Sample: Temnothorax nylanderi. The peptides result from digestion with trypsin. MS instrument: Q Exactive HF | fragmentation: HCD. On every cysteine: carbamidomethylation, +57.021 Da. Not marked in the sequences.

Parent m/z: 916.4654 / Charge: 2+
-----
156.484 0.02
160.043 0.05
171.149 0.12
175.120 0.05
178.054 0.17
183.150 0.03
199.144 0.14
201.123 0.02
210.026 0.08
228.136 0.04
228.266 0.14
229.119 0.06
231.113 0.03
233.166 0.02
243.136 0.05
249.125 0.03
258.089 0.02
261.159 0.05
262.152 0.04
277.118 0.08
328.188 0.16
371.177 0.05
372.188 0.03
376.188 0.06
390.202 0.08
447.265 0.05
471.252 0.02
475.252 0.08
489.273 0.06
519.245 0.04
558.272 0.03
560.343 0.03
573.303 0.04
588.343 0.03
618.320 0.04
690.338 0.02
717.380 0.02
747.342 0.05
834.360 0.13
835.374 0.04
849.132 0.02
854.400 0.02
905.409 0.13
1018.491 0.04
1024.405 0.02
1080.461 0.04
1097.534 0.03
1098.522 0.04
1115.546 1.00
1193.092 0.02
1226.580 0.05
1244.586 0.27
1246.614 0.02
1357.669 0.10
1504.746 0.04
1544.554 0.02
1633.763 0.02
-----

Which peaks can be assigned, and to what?
175.120 → y1 +R
262.152 → y2 +S
747.342 → y7
834.360 → y8 +S
905.409 → y9 +A
1018.491 → y10 +I
1115.546 → y11 +P
558.272 → y11^2+
1244.586 → y12 +E
1357.669 → y13 +L
1504.746 → y14 +F
1633.763 → y15 +E
199.144 → b2 +VV
328.188 → b3 +E
475.252 → b4 +F
588.343 → b5 +L
717.380 → b6 +E
1097.534 → y11-18
1098.522 → y11-17
1226.580 → y12-18
171.149 → a2
560.343 → a5
201.123 → int. VE-28
229.119 → int. VE
233.166 → int. FL-28
243.136 → int. LE
249.125 → int. EF-28
261.159 → int. FL
277.118 → int. EF
376.188 → int. VEF
390.202 → int. EFL
489.273 → int. VEFL
519.245 → int. EFLE

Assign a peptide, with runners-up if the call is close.
VVEFLEPIASGNNAESR - confident

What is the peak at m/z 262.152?
The signal at m/z 262.152 corresponds to y2, namely the last 2 residues (SR), charge 1+.